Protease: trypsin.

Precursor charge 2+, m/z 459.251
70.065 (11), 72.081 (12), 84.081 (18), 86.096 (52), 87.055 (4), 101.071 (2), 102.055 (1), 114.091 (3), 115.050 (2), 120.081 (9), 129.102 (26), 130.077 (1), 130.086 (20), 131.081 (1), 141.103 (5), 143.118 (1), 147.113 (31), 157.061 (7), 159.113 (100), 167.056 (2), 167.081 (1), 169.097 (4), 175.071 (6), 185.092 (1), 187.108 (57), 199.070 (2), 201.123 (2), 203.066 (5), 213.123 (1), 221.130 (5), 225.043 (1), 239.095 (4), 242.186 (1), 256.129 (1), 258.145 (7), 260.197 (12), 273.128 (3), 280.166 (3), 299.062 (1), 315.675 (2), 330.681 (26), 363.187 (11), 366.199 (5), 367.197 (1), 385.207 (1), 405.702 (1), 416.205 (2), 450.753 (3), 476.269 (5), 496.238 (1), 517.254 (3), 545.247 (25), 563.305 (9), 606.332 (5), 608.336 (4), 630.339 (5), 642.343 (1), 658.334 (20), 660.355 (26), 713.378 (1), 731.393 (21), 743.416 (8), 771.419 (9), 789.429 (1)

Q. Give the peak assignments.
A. P immonium = 70.065; V immonium = 72.081; K-NH3 immonium = 84.081; L/I immonium = 86.096; E immonium = 102.055; y1-H2O = 129.102; y1-NH3 = 130.086; y1 = 147.113; a2 = 159.113; internal-PS-H2O = 167.081; b2-H2O = 169.097; internal-PS = 185.092; b2 = 187.108; internal-SI = 201.123; internal-APS = 256.129; b3 = 258.145; y6 2+ = 330.681; y3 = 363.187; y7 2+ = 366.199; internal-PSIS = 385.207; y4 = 476.269; y5 = 563.305; b7 = 642.343; y6 = 660.355; y7-H2O = 713.378; y7 = 731.393

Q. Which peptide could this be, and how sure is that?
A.
#1 SVAPSISEK (very high)

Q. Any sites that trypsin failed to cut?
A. None.

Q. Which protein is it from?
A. Pyrroline-5-carboxylate reductase (proC, Q9ZK56, Helicobacter pylori), residues 131 to 139.